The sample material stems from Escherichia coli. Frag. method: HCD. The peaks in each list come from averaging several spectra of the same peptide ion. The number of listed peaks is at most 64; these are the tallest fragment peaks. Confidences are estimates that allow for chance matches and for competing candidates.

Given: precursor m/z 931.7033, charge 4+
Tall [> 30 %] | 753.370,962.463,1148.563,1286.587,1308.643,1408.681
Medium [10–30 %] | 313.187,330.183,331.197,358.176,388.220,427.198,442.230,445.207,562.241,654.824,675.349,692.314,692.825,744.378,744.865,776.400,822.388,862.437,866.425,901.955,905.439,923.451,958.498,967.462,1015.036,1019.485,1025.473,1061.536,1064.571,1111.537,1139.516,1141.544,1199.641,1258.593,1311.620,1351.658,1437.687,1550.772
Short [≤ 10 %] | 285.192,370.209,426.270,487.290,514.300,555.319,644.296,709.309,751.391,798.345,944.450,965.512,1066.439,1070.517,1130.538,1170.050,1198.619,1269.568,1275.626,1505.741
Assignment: DKPSYGMATDMQGN(deam)VVLLALDEVKQGSMPEDQKK
Chance of being right: 85%
Other candidates: something unlisted (15%)
Elemental formula: C158H259N41O56S3 | Bond coverage: 11 of 33 | Order taken from the database: D1-A8, T9-D10, M11-V15, L20-V23, K24-Q25, S27-M28, P29-K34
Peak identities:
a3: 313.187
y6: 744.378
y15²⁺: 866.425
y16²⁺: 901.955
y8-H2O: 944.450
y17²⁺: 958.498
y8: 962.463
y18²⁺: 1015.036
y9: 1019.485
y19²⁺: 1064.571
b10: 1066.439
y10-NH3: 1130.538
y11-NH3: 1258.593
y11: 1275.626
y26²⁺: 1437.687